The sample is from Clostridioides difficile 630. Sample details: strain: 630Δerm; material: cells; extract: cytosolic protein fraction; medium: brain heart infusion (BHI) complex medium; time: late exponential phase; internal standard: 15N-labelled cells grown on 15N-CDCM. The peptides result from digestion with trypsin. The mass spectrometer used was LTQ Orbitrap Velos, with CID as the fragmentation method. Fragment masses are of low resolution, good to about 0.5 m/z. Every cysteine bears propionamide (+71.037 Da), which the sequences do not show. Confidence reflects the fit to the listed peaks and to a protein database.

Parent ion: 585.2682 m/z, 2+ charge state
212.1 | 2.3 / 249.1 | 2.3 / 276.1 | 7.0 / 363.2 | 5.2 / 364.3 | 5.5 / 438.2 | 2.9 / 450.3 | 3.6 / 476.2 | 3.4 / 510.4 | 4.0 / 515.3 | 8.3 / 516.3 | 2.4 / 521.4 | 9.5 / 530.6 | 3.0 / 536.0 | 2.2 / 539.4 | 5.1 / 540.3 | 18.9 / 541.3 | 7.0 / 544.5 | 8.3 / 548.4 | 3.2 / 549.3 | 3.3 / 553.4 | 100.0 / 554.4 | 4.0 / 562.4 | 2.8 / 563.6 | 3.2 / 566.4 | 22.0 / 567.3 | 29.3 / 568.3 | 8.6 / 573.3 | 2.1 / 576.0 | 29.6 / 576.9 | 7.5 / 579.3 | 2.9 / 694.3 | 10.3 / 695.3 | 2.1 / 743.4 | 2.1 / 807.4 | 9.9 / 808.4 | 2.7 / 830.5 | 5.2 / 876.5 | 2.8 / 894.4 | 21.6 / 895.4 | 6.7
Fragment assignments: 576.0 (parent-H2O++); 894.4 (y7); 694.3 (y5); 807.4 (y6); 276.1 (b2); 895.4 (y7 iso1); 830.5 (b7-H2O); 363.2 (b3); 450.3 (y3); 476.2 (b4); 579.3 (y4); 808.4 (y6 iso1); 573.3 (b5-H2O); 695.3 (y5 iso1)
What it could be:
1) M[Oxidation]KSIDEQM[Oxidation]R: 0.99
Chemical formula: C45H80N14O18S2 | Calculated mass: 1168.5216 Da | Intensity explained: 29% | Backbone bonds with an ion: 5 of 8 | Protein match: Tyrosine--tRNA ligase (tyrS, Q18C40) | Taxon: Clostridioides difficile | Residues whose order the peaks leave open: M1-K2, Q7-R9